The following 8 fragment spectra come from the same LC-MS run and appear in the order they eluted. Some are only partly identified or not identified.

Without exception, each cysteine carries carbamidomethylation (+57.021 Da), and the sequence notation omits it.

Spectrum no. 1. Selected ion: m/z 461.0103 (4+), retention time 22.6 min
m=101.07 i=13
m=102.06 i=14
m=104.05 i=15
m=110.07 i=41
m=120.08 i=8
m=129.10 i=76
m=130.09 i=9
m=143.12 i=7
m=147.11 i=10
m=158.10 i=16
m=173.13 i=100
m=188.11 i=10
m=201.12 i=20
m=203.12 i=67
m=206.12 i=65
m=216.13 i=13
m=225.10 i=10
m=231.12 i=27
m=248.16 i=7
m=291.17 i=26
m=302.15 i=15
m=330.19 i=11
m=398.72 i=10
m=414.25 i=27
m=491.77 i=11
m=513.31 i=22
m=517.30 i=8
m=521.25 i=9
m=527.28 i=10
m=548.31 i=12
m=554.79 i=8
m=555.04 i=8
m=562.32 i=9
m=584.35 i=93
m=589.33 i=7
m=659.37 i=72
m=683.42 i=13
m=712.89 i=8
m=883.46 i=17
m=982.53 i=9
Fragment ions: 101.07 (Q immonium), 102.06 (E immonium), 110.07 (H immonium), 129.10 (y1-H2O), 130.09 (y1-NH3), 147.11 (y1), 173.13 (a2), 201.12 (b2), 248.16 (y2), 330.19 (y6++), 398.72 (y7++), 491.77 (y9++), 527.28 (b5-H2O), 548.31 (y10++), 562.32 (y5), 659.37 (y6), 712.89 (y13++), 883.46 (y8), 982.53 (y9)
Top hit: TVSKESLLVSHPSVQTK isolated at M+1
Confidence: 99%
Formula: C80H138N22O27 | Theoretical neutral mass: 1839.0102 Da | Backbone bonds with an ion: 10 of 16 | Stretches of unproven order: T1-V2, S3-K4, E5-L7, S13-Q15

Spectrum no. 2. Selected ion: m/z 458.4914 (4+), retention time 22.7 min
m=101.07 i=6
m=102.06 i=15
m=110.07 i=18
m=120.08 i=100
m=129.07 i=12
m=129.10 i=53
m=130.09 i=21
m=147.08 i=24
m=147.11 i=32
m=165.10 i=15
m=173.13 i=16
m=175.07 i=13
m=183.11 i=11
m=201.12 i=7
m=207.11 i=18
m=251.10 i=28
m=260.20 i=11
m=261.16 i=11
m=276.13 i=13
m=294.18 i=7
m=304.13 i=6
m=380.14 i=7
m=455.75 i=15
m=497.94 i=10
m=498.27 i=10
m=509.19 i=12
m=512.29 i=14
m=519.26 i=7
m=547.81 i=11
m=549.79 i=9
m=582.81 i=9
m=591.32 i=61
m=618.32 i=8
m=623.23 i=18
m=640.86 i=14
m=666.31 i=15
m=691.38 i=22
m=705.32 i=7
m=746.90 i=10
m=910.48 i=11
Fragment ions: 101.07 (Q immonium), 102.06 (E immonium), 110.07 (H immonium), 120.08 (F immonium), 129.10 (y1-H2O), 130.09 (y1-NH3), 147.08 (a2), 147.11 (y1), 173.13 (int(TV-CO)), 175.07 (b2), 183.11 (int(TV-H2O)), 201.12 (int(TV)), 261.16 (y2), 276.13 (int(FQ)), 304.13 (b3-H2O), 455.75 (y7++), 512.29 (y8++), 547.81 (y9++), 582.81 (y10-NH3++), 591.32 (y10++), 640.86 (y11++), 691.38 (y12++), 746.90 (y13-NH3++), 910.48 (y7)
Top hit: SSFQTVSALHRENLNK
Confidence: 99%
Formula: C78H127N25O26 | Theoretical neutral mass: 1829.9384 Da | Precursor error: -1.0 ppm | Backbone bonds with an ion: 9 of 15 | Stretches of unproven order: F3-Q4, H10-L14

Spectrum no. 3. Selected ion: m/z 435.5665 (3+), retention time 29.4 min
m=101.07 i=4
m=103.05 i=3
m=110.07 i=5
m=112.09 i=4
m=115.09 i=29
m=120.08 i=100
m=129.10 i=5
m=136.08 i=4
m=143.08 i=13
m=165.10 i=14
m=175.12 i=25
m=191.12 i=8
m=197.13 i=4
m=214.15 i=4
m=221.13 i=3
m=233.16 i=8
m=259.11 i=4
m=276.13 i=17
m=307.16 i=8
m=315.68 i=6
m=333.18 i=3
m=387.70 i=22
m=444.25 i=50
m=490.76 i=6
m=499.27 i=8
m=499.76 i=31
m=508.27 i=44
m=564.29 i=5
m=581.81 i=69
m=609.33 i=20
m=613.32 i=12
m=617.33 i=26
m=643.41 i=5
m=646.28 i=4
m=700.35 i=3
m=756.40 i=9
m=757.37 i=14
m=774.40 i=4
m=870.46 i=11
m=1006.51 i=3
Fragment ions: 101.07 (Q immonium), 112.09 (R-NH3 immonium), 115.09 (a2), 120.08 (F immonium), 143.08 (b2), 175.12 (y1), 276.13 (int(FQ)), 307.16 (y4-NH3++), 315.68 (y4++), 387.70 (y6++), 444.25 (y7++), 499.27 (y8-H2O++), 499.76 (y8-NH3++), 508.27 (y8++), 581.81 (y9++), 613.32 (y4-NH3), 617.33 (y10++), 700.35 (y5-NH3), 757.37 (y6-NH3), 774.40 (y6), 870.46 (y7-NH3)
Top hit: AAFQLGSPW(ox)RR
Confidence: 65%
Lower-ranked matches: AAFQLGSP(ox)WRR (prob. 10%)
The fragments leave the site open.

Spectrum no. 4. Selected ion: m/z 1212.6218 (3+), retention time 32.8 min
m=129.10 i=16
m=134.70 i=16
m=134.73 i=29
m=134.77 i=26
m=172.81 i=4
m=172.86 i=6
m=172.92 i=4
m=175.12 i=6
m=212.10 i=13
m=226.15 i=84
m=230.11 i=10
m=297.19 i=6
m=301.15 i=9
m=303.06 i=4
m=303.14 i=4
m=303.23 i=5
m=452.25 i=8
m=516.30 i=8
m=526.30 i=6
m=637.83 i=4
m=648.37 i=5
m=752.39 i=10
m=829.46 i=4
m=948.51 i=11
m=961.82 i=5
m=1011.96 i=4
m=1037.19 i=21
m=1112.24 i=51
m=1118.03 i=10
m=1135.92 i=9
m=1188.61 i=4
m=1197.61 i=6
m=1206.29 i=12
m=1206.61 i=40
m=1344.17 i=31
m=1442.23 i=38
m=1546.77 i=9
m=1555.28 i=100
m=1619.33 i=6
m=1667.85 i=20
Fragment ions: 175.12 (y1), 212.10 (b3-H2O), 226.15 (int(PK)), 230.11 (b3), 297.19 (int(APK)), 301.15 (b4), 452.25 (int(PKPE)), 516.30 (y4), 526.30 (b6), 637.83 (y11++), 648.37 (int(PKPEPV)), 752.39 (b8), 829.46 (y7), 948.51 (b10), 1118.03 (y20++), 1135.92 (y31+++), 1188.61 (y33+++), 1206.29 (p-H2O+++), 1206.61 (p-NH3+++), 1344.17 (y24++), 1442.23 (y26++), 1546.77 (y28-NH3++), 1555.28 (y28++), 1619.33 (y29++), 1667.85 (y30++)
Top hit: ASAAPKPEPVPVQKPTVTSVCSETSQELAEGQRR isolated at M+1
Confidence: 90%
Formula: C153H256N46O54S | Theoretical neutral mass: 3633.8421 Da | Backbone bonds with an ion: 12 of 33 | Stretches of unproven order: S2-A3, P7-E8, P9-V10, P11-K14, P15-E23, T24-E27, L28-E30, G31-R33

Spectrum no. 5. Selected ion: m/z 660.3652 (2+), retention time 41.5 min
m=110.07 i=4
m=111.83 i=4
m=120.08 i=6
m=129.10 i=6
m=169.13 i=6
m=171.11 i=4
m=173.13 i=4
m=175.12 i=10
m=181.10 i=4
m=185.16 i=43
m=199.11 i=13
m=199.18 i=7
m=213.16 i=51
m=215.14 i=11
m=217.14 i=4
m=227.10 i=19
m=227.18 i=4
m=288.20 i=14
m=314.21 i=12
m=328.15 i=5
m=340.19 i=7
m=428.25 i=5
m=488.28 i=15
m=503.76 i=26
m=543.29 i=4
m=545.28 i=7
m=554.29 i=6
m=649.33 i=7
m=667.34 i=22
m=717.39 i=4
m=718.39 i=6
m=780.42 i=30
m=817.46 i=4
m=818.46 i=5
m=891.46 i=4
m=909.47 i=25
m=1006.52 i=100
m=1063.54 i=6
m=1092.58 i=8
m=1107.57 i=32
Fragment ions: none
Top hit: unassigned

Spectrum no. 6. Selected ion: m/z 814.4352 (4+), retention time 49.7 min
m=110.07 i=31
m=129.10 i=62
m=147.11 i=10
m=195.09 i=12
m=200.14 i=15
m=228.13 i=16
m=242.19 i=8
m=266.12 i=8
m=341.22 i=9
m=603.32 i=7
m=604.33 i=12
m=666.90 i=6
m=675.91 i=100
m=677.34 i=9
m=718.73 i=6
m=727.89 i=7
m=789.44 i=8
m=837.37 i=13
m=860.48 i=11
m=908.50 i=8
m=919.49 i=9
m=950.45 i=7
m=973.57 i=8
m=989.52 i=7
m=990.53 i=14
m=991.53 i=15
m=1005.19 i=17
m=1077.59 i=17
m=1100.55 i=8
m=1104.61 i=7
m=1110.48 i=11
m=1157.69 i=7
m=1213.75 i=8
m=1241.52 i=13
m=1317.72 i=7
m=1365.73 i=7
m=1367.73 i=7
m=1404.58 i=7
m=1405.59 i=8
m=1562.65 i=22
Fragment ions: 110.07 (H immonium), 129.10 (y1-H2O), 147.11 (y1), 200.14 (y2-H2O), 242.19 (b2), 718.73 (y19+++), 727.89 (y13++), 789.44 (y7), 860.48 (y8), 908.50 (y16++), 973.57 (y9), 1077.59 (y19++), 1100.55 (b9), 1157.69 (y11), 1317.72 (y12)
Top hit: LKEVQMHSFPLQFTLHCALLANKTDLAK isolated at M+1
Confidence: 90%
Formula: C147H237N39O40S2 | Theoretical neutral mass: 3252.7151 Da | Backbone bonds with an ion: 10 of 27 | Stretches of unproven order: L1-K2, E3-F9, P10-Q12, F13-L15, A18-L19, N22-A27

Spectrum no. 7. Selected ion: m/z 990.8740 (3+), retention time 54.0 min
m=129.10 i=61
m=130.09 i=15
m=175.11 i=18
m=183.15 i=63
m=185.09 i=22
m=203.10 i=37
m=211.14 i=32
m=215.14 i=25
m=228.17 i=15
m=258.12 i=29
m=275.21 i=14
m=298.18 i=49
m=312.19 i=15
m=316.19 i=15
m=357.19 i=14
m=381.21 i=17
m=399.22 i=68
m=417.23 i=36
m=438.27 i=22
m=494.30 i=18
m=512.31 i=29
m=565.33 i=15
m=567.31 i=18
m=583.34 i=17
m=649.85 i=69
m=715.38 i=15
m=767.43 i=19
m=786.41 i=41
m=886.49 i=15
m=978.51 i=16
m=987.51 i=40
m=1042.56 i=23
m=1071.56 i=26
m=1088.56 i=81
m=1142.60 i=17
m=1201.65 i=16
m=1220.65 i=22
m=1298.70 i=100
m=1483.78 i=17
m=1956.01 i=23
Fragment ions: 129.10 (y1-H2O), 130.09 (y1-NH3), 175.11 (a2), 183.15 (int(PL-CO)), 185.09 (b2-H2O), 203.10 (b2), 211.14 (int(PL)), 215.14 (int(TI)), 228.17 (int(VK)), 258.12 (int(AW)), 275.21 (y2), 298.18 (b3-H2O), 312.19 (int(PIT)), 316.19 (b3), 357.19 (int(AWV)), 399.22 (b4-H2O), 417.23 (b4), 438.27 (y3), 512.31 (b5-H2O), 567.31 (y4), 583.34 (b6-H2O), 649.85 (y11++), 767.43 (y6), 978.51 (y18++), 987.51 (y8), 1042.56 (y19++), 1088.56 (y9), 1201.65 (y10), 1220.65 (y22++), 1298.70 (y11), 1483.78 (y14), 1956.01 (y18)
Top hit: TTITIAWVKPLFDGGAPITGYTVEYKK isolated at M+1
Confidence: 99%
Formula: C141H217N31O39 | Theoretical neutral mass: 2968.5950 Da | Backbone bonds with an ion: 15 of 26 | Stretches of unproven order: A6-V8, P10-D13, G14-A16, G20-Y21, T22-V23

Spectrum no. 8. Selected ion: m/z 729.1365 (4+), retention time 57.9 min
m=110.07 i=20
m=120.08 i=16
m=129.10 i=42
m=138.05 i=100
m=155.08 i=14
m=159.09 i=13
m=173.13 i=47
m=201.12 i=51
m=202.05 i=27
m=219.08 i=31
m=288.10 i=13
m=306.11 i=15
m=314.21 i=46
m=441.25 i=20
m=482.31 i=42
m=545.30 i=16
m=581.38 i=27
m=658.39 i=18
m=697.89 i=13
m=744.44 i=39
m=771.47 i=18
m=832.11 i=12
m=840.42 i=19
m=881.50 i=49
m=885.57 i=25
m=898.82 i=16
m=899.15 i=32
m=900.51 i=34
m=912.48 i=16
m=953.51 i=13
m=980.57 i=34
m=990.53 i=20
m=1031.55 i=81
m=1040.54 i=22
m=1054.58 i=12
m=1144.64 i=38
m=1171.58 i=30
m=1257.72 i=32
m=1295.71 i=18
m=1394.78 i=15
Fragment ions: 110.07 (H immonium), 155.08 (b2-CH4SO), 219.08 (b2), 288.10 (b3-H2O), 306.11 (b3), 441.25 (y7++), 482.31 (y4), 581.38 (y5), 697.89 (y12++), 744.44 (y6), 832.11 (y23+++), 881.50 (y7), 898.82 (y25+++), 899.15 (y25+++ isotope), 912.48 (y16++), 953.51 (y17-NH3++), 980.57 (y8), 990.53 (y18++), 1054.58 (y19++), 1295.71 (y11), 1394.78 (y12)
Top hit: AM(ox)SLSDALKGVTDNVVDTVVHYVPLPR isolated at M+1
Confidence: 99%
Formula: C128H210N34O41S | Theoretical neutral mass: 2911.5113 Da | Backbone bonds with an ion: 13 of 26 | Stretches of unproven order: A1-M2, S5-L8, G10-V11, T12-V15, D17-V19, P24-R27

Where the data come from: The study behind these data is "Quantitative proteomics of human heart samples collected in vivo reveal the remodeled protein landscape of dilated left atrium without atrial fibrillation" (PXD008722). The sample was obtained from Homo sapiens. Recorded for this sample: material: right atrium biopsy; clinical group: mitral valve regurgitation; fraction: 6. Proteins were digested with trypsin. Instrument: Q Exactive (fragmentation by HCD).